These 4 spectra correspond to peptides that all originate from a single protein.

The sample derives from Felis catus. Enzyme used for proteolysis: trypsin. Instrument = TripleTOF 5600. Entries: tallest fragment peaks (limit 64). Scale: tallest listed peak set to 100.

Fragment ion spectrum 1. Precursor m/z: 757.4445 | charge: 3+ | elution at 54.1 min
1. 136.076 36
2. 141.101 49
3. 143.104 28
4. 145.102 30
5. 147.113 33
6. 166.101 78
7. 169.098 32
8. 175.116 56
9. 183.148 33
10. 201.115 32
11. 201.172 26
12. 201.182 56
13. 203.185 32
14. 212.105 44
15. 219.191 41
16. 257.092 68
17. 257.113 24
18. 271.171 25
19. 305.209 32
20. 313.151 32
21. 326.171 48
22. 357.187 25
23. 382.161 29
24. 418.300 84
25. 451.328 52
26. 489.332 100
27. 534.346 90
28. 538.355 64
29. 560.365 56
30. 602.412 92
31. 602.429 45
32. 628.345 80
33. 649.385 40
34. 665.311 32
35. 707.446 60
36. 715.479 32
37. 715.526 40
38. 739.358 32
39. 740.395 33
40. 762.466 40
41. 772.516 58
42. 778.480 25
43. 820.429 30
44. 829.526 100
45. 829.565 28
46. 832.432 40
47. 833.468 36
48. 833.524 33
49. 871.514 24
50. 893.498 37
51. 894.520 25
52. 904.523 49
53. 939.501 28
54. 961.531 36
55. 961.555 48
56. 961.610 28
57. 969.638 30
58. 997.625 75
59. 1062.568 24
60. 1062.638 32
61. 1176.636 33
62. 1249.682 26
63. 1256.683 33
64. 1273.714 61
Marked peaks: {"175.116": "y1", "212.105": "int(GGP)", "271.171": "y2-NH3", "313.151": "int(PNT)", "418.300": "b1", "489.332": "b2", "534.346": "y4", "602.412": "b3", "628.345": "y12-H2O++", "772.516": "b5", "904.523": "y8", "961.555": "y9", "969.638": "a8", "997.625": "b8", "1176.636": "y11", "1256.683": "y12-NH3", "1273.714": "y12"}
Rank 1: [+304.2054]-LALLGGPAPNTGAALDFVLR (prob. 99%)

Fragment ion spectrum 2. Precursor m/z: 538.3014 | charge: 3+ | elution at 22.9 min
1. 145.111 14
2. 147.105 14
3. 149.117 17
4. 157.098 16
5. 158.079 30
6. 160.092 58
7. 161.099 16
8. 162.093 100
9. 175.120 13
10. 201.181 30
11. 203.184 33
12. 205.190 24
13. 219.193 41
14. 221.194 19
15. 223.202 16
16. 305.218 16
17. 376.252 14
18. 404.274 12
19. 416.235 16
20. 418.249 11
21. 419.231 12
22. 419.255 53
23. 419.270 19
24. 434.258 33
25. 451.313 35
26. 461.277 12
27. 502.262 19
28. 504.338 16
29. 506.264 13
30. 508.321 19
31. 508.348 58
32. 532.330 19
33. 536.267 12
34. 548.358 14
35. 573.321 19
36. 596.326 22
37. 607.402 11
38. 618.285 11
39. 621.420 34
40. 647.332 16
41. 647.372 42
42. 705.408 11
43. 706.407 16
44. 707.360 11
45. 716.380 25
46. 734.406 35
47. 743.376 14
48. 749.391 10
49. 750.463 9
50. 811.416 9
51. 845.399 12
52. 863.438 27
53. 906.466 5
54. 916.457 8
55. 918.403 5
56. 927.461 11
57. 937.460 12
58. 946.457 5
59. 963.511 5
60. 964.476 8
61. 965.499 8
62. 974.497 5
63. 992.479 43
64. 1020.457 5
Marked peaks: {"419.255": "b1", "451.313": "y1", "504.338": "a2", "508.348": "y2", "532.330": "b2", "621.420": "y3", "647.372": "b3", "716.380": "b4-H2O", "734.406": "b4", "750.463": "y4", "863.438": "b5", "992.479": "b6"}
Rank 1: [+304.2054]-NIDSEEIGK[+304.2054] (prob. 99%)

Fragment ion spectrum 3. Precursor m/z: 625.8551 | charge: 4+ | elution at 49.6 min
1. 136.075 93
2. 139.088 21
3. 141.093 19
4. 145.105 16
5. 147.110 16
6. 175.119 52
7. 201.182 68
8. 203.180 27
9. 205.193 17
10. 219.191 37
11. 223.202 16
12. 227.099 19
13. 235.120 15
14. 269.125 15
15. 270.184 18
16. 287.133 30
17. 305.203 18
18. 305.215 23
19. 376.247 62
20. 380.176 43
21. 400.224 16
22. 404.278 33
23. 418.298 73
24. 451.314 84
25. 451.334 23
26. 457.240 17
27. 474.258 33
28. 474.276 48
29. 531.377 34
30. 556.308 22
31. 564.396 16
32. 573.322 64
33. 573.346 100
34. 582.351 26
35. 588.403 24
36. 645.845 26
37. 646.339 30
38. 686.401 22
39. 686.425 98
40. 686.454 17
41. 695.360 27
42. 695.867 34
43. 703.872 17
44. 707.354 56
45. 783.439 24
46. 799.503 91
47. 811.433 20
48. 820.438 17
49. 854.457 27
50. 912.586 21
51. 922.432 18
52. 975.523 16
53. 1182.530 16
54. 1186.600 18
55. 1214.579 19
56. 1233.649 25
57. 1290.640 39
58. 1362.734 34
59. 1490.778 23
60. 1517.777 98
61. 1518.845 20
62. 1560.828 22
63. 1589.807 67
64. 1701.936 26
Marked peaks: {"175.119": "y1", "270.184": "int(LVG)", "287.133": "y2-NH3", "305.215": "whole tag", "376.247": "b1", "400.224": "y3-NH3", "457.240": "y4-NH3", "474.276": "y4", "556.308": "y5-NH3", "573.346": "y5", "645.845": "b9++", "686.425": "y6", "695.360": "b10++", "695.867": "b10++ M+1", "707.354": "b4", "799.503": "y7", "820.438": "b5", "912.586": "y8", "1233.649": "b8", "1290.640": "b9", "1517.777": "b11", "1701.936": "b13"}
Rank 1: [+304.2054]-ASEDLRQEGVQALILVGLER (prob. 99%)

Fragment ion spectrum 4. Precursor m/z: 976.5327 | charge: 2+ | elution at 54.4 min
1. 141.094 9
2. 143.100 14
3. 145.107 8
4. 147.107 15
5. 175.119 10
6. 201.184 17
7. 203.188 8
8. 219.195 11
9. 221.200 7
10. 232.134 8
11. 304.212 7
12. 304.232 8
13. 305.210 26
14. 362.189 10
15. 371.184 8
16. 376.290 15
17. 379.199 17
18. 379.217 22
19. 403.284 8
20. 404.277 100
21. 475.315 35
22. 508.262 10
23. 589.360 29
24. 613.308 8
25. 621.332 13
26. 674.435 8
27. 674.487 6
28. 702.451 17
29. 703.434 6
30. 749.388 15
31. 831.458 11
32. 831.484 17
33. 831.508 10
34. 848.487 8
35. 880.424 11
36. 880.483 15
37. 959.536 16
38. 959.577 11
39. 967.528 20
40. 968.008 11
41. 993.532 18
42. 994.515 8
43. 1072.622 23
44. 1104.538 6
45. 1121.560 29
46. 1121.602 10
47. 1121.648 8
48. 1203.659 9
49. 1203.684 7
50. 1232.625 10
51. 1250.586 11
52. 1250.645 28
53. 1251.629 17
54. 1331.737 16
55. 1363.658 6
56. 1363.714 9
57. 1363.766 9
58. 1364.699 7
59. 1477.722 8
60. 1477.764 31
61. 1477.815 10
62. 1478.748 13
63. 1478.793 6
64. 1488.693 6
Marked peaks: {"175.119": "y1", "305.210": "whole tag", "362.189": "y3-NH3", "376.290": "a1", "379.199": "y3", "404.277": "b1", "475.315": "b2", "589.360": "b3", "621.332": "y5", "702.451": "b4", "749.388": "y6", "831.484": "b5", "880.424": "y7", "959.536": "b6", "967.528": "p-H2O++", "968.008": "p-NH3++", "993.532": "y8", "1072.622": "b7", "1104.538": "y9-NH3", "1121.560": "y9", "1203.659": "b8", "1232.625": "y10-H2O", "1331.737": "b9", "1363.714": "y11", "1477.764": "y12"}
Rank 1: [+304.2054]-VANLEQLMQLEFGR (prob. 99%)

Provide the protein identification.
Collagen type VI alpha 3 chain (COL6A3, A0ABI7X184).